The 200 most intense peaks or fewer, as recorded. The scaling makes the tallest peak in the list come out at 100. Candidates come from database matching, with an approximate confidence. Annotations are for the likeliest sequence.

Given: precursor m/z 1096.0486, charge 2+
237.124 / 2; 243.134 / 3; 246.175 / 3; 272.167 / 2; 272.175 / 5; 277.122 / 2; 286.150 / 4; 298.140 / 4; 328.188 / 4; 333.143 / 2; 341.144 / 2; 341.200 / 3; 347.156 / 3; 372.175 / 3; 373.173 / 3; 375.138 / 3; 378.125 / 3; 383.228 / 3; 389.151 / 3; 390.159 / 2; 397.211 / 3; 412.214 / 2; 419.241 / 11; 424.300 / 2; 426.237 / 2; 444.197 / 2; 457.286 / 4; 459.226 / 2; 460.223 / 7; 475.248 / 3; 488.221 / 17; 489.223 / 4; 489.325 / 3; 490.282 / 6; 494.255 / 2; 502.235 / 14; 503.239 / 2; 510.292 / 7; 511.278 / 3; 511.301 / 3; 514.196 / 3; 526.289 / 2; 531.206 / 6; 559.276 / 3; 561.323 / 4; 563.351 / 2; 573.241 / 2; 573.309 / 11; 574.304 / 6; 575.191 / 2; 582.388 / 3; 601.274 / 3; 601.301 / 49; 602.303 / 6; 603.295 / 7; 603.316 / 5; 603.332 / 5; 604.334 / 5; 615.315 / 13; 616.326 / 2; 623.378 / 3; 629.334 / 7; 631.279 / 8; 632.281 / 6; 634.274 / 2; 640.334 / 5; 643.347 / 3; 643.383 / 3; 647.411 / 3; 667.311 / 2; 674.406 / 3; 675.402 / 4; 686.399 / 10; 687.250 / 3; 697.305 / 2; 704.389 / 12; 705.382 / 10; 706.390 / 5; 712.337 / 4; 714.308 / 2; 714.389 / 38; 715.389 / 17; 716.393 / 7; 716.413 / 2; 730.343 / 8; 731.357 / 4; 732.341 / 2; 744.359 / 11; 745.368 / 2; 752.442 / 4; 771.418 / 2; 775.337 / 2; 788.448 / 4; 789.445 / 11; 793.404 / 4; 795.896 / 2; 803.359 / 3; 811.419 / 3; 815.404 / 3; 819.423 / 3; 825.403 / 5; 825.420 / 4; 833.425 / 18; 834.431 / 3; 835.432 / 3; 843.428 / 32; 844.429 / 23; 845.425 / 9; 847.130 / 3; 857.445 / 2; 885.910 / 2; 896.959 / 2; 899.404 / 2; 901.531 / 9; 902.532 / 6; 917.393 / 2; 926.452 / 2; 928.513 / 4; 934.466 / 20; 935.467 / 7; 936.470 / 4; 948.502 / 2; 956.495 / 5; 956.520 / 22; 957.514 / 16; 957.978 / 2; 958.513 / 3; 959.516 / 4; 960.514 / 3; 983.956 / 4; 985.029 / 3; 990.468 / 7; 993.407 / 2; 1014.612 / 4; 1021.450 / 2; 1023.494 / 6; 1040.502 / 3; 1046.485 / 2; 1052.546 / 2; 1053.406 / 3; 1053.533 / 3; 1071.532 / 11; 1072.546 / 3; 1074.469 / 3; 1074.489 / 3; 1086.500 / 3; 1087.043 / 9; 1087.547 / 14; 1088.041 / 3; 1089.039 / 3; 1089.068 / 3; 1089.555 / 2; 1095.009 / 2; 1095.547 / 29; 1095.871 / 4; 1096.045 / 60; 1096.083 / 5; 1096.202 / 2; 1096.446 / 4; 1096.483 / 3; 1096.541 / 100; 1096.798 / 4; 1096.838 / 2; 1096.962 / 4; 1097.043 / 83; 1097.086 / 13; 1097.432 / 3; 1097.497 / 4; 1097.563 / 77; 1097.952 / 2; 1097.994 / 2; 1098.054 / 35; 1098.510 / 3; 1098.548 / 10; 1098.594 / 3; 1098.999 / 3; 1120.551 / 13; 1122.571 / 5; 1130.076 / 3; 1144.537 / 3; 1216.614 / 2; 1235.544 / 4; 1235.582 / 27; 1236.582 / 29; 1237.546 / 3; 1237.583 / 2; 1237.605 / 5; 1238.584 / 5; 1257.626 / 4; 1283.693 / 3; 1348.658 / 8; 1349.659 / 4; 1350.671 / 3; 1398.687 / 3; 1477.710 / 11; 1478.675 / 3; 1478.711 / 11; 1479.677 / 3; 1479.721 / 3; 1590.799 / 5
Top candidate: not identified

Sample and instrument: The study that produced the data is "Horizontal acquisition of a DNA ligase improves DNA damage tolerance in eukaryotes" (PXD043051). Sample organism: Adineta vaga. Sample details: material: whole animal soluble protein extract. The enzyme used for digestion was trypsin. Note that the instrument was timsTOF Pro.